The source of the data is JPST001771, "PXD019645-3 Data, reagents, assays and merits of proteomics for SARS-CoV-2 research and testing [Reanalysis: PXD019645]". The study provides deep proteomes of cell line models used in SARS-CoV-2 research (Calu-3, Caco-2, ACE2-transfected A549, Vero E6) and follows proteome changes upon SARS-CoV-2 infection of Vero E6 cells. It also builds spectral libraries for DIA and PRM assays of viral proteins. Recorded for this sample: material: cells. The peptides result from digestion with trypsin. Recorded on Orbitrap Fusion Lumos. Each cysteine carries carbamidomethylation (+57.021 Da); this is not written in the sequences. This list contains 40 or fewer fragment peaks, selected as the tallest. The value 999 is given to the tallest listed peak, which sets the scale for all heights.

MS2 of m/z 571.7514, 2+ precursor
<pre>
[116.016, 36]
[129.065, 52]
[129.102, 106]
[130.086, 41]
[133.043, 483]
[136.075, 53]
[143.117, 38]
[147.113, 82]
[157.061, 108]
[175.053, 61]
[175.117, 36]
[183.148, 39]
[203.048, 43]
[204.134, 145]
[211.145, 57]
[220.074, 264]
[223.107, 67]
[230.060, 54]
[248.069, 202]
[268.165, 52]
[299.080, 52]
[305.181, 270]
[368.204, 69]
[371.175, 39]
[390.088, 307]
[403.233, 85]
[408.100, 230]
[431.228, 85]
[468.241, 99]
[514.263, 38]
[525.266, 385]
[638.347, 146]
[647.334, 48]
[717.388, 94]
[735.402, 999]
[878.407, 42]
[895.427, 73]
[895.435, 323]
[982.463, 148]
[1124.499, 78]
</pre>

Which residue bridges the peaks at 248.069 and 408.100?
For a gap of 160.031, the match is cysteine (C) with carbamidomethylation, with residue mass 160.031.

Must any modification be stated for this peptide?
No modification to report.

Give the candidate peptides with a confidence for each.
CSCPLGYTGK
Certainty: confident
Next best: n/a

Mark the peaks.
129.102 -> y1-H2O | 130.086 -> y1-NH3 | 133.043 -> a1 | 136.075 -> immonium Y | 147.113 -> y1 | 183.148 -> int(PL-CO) | 204.134 -> y2 | 211.145 -> int(PL) | 220.074 -> a2 | 230.060 -> b2-H2O | 248.069 -> b2 | 268.165 -> int(PLG) | 305.181 -> y3 | 368.204 -> y7²⁺ | 371.175 -> int(CPL) | 390.088 -> b3-H2O | 408.100 -> b3 | 431.228 -> int(PLGY) | 468.241 -> y4 | 525.266 -> y5 | 638.347 -> y6 | 717.388 -> y7-H2O | 735.402 -> y7 | 878.407 -> y8-NH3 | 895.435 -> y8 | 982.463 -> y9

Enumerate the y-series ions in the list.
y1, y2, y3, y4, y5, y6, y7, y8 and y9.

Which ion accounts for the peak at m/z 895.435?
The ion observed at m/z 895.435 is y8. It represents the last 8 residues (CPLGYTGK), charge 1+.

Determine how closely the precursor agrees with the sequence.
Computed m/z 571.7521, giving -1.2 ppm error.

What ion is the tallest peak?
You are looking at y7 at m/z 735.402, which corresponds to the last 7 residues (PLGYTGK), charge 1+.